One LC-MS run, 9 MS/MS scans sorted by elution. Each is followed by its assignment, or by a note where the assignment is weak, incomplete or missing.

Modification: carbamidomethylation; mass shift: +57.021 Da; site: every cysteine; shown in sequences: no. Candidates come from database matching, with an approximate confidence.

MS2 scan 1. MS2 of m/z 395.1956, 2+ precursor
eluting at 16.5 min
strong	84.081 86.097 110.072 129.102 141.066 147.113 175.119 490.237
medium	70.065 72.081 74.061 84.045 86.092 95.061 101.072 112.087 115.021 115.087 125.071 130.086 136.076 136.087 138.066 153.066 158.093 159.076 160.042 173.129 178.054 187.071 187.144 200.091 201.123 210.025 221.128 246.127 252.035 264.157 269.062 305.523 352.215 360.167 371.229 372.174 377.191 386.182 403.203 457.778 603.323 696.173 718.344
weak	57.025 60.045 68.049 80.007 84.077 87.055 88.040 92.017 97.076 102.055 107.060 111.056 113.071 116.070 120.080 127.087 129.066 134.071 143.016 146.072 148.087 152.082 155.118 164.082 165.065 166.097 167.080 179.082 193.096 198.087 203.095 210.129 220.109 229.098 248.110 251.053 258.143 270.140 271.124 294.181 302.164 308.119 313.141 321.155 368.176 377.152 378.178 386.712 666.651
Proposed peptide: ADLSNNR (leaning)
Precursor neutral mass: 788.377 Da
What each peak is:
| m/z | ion |
|---|---|
| 60.05 | imm(S) |
| 86.10 | imm(L/I) |
| 87.06 | imm(N) |
| 88.04 | imm(D) |
| 112.09 | imm(R-17) |
| 158.09 | y1-17 |
| 159.08 | a2 |
| 175.12 | y1 |
| 187.07 | b2 |
| 302.16 | y5^2 |
| 386.18 | y3-17 |
| 403.20 | y3 |
| 490.24 | y4 |
| 603.32 | y5 |
| 718.34 | y6 |

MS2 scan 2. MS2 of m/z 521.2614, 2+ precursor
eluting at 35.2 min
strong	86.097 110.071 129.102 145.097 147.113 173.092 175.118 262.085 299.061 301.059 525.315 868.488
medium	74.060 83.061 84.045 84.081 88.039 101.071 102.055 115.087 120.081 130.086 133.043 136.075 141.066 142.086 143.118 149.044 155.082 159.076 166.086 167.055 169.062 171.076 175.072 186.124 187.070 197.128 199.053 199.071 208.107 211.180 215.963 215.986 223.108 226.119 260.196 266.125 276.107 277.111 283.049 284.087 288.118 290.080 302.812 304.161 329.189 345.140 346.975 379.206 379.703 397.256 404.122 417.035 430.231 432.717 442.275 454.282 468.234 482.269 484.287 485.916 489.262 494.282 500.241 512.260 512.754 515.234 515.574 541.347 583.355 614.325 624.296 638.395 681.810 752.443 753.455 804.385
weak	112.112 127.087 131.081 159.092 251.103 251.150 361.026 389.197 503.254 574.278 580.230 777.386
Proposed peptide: unknown
Precursor neutral mass: 1040.508 Da
Part of the spectrum fits: TADGIVSHLK, 2+, precursor 520.79. Ions: y1 147.11, b2 173.09, y2 260.20, b3 288.12, b4 345.14, y3 397.26, y4 484.29, y5 583.36, y8 868.49

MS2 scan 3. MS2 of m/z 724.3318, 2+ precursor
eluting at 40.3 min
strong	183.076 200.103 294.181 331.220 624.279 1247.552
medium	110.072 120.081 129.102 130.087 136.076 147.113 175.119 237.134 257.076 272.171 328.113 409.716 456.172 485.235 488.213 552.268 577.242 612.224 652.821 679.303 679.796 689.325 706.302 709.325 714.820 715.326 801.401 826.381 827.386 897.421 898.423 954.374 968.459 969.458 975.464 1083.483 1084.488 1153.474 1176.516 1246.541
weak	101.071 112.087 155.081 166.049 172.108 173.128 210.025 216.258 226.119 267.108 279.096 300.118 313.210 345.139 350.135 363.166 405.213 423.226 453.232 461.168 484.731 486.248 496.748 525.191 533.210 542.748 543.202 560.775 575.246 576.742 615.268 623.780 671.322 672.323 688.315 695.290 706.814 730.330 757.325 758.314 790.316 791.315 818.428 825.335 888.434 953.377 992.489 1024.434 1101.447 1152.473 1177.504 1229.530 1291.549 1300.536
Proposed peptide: no reliable match
Precursor neutral mass: 1446.649 Da

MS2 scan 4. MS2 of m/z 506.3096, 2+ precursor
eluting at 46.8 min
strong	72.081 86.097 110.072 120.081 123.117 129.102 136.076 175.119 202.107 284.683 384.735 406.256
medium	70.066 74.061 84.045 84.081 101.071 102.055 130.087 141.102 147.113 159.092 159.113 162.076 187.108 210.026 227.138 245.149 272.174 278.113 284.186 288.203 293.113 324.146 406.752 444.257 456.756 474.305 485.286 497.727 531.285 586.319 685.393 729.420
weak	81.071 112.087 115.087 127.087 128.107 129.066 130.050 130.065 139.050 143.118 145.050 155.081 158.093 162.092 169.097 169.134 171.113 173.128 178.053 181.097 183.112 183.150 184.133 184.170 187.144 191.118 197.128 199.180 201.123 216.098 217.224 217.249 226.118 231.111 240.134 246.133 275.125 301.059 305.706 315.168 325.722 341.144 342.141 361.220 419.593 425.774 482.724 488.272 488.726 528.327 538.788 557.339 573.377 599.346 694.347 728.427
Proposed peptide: no confident match
Precursor neutral mass: 1010.605 Da

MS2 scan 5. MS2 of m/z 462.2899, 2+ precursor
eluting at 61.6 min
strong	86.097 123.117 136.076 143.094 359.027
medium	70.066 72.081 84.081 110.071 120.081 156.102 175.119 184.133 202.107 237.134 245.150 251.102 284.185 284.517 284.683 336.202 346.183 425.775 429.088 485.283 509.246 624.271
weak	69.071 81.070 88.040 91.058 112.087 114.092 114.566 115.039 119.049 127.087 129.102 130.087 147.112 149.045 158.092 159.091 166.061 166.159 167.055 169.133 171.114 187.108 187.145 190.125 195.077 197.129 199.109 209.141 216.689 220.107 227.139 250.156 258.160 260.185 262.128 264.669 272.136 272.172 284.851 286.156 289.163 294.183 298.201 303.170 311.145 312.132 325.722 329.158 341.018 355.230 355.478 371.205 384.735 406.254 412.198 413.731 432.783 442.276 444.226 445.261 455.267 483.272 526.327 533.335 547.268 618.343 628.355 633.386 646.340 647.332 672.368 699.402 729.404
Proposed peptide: unknown
Precursor neutral mass: 922.565 Da

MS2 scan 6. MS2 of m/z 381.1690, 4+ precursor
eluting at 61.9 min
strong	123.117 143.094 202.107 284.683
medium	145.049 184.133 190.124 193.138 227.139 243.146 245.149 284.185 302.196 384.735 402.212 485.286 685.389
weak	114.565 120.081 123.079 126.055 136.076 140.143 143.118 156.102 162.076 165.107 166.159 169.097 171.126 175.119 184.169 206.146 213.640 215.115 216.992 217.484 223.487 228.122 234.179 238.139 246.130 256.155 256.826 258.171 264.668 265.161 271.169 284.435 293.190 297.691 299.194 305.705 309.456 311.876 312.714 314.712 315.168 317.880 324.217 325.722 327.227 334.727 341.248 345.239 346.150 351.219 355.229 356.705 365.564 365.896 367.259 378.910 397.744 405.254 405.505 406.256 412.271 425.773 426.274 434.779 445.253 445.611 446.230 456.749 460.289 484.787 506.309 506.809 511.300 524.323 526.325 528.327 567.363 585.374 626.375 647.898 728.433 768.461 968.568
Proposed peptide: no reliable match
Precursor neutral mass: 1520.647 Da

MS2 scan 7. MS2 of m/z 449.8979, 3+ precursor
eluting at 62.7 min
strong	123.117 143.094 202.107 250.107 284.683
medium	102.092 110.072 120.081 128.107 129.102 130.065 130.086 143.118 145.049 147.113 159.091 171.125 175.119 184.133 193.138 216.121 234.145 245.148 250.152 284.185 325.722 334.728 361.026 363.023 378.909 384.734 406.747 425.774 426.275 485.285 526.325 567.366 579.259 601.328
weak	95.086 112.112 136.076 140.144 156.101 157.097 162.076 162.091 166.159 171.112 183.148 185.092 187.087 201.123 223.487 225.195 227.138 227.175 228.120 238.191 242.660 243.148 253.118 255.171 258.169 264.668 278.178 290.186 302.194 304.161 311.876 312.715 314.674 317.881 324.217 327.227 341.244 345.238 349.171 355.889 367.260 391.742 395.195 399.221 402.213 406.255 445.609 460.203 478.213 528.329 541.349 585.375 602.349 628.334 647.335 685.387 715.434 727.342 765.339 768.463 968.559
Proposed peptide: none found
Precursor neutral mass: 1346.672 Da

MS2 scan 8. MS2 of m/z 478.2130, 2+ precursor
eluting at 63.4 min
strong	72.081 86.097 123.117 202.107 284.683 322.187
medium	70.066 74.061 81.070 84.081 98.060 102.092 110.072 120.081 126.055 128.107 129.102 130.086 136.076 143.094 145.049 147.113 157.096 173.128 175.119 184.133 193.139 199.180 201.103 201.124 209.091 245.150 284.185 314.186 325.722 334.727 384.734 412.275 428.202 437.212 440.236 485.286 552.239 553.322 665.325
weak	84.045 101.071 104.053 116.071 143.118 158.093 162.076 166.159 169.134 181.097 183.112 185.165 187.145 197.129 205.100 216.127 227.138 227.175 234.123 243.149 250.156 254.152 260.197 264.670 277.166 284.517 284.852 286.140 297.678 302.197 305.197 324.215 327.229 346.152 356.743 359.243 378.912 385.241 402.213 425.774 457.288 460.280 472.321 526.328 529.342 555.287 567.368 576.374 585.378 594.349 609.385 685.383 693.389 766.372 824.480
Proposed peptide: no peptide assigned
Precursor neutral mass: 954.411 Da

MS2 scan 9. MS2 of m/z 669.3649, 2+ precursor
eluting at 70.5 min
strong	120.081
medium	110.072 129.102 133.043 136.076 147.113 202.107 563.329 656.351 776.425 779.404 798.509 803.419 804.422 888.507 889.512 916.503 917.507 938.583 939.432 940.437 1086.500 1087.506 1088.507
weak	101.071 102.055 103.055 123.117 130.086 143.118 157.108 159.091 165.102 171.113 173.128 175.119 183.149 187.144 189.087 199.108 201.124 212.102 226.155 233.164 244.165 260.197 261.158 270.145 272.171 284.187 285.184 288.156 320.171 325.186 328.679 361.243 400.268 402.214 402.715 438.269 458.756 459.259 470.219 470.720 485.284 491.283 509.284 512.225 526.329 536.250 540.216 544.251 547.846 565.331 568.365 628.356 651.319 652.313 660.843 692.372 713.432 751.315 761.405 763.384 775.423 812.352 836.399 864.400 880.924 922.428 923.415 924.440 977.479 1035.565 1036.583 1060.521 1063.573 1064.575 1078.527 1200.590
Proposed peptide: no confident match
Precursor neutral mass: 1336.715 Da

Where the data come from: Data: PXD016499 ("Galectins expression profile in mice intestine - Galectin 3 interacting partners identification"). The sample material stems from Mus musculus. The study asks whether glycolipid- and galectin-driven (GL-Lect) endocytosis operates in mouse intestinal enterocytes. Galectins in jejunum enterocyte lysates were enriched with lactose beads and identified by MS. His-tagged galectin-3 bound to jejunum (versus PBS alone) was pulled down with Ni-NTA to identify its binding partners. Recorded for this sample: strain: C57BL/6; material: jejunum enterocytes. Digestion was done with trypsin. How were the ions fragmented? By HCD.